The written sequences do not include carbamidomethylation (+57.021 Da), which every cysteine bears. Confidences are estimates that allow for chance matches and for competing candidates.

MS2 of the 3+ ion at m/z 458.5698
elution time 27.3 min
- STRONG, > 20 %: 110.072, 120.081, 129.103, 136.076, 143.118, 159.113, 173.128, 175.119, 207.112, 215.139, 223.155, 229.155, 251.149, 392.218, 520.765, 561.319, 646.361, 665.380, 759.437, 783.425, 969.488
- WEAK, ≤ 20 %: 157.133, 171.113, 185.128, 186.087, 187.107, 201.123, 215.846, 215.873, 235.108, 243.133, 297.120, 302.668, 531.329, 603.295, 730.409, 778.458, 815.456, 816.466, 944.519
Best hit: AVYAGEHFRNPL (0.99)
Formula: C63H92N18O17
Calculated monoisotopic mass: 1372.6888 Da
Error: -0.9 ppm
Backbone bonds with an ion: 6 of 11
Species: Echinococcus multilocularis
Neutral mass: 1372.688 Da
Matched peaks: Imm-H (110.072); Imm-F (120.081); Imm-Y (136.076); a2 (143.118); b2 (171.113); int YA-CO (207.112); y2 (229.155); int YA (235.108); y6++ (392.218); y9++ (520.765); y5 (646.361); y6 (783.425); y8 (969.488)

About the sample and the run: The sample under study is from Echinococcus multilocularis. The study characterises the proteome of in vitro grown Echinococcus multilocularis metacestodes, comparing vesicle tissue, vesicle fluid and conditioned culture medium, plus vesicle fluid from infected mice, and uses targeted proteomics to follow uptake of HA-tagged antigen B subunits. Recorded for this sample: material: metacestode vesicle tissue; method: nanoLC C18, Q Exactive, data-dependent label-free. enzyme=trypsin. MS2 fragmentation method: HCD.